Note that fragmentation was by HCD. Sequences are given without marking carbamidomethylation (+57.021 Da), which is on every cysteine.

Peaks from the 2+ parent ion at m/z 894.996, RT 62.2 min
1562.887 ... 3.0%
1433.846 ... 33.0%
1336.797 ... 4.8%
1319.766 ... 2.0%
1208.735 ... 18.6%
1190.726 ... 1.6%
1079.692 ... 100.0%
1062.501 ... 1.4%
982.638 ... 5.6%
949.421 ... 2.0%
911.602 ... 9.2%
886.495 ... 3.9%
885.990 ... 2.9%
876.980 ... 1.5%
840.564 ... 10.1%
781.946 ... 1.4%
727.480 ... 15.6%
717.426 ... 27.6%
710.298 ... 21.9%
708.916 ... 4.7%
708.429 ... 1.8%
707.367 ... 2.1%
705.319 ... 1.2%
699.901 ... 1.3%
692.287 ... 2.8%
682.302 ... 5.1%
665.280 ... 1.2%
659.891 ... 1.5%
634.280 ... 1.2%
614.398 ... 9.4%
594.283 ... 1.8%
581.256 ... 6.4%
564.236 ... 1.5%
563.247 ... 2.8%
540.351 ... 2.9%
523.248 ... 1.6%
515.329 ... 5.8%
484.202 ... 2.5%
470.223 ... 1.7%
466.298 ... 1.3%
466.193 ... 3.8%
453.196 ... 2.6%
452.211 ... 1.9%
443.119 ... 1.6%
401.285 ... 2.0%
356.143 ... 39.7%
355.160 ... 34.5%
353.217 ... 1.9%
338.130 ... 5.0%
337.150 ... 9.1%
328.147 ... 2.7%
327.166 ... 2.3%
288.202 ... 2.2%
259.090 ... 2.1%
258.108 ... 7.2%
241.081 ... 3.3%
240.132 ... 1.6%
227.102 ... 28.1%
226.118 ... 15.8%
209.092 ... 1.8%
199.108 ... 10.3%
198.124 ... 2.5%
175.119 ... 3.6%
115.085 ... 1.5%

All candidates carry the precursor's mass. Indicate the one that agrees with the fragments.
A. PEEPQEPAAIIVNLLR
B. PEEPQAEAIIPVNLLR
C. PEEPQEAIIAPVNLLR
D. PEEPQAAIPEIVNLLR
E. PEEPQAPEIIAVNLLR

Choose A, PEEPQEPAAIIVNLLR. Counting the matched b and y ions gives 24 for A, 15 for B, 18 for C, 17 for D and 16 for E.

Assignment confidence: secure
Matched peaks:
175.12  y1
288.20  y2
401.29  y3
515.33  y4
614.40  y5
727.48  y6
840.56  y7
911.60  y8
982.64  y9
1079.69  y10
540.35  y10^2
1208.74  y11
1336.80  y12
1433.85  y13
717.43  y13^2
1562.89  y14
781.95  y14^2
227.10  b2
356.14  b3
453.20  b4
581.26  b5
710.30  b6
949.42  b9
1062.50  b10
1190.73  y11-18
1319.77  y12-17
659.89  y12-18^2
708.92  y13-17^2
209.09  b2-18
338.13  b3-18
563.25  b5-18
692.29  b6-18
199.11  a2
328.15  a3
682.30  a6
885.99  prec-18^2
198.12  int. PQ-28
226.12  int. PQ
240.13  int. PAA
241.08  int. EE-18
258.11  int. QE
259.09  int. EE
337.15  int. EPQ-18
353.22  int. PAAI
355.16  int. EPQ
452.21  int. PQEP
466.30  int. PAAII
484.20  int. EEPQ
523.25  int. PQEPA
594.28  int. PQEPAA
886.50  prec-18^2 M+1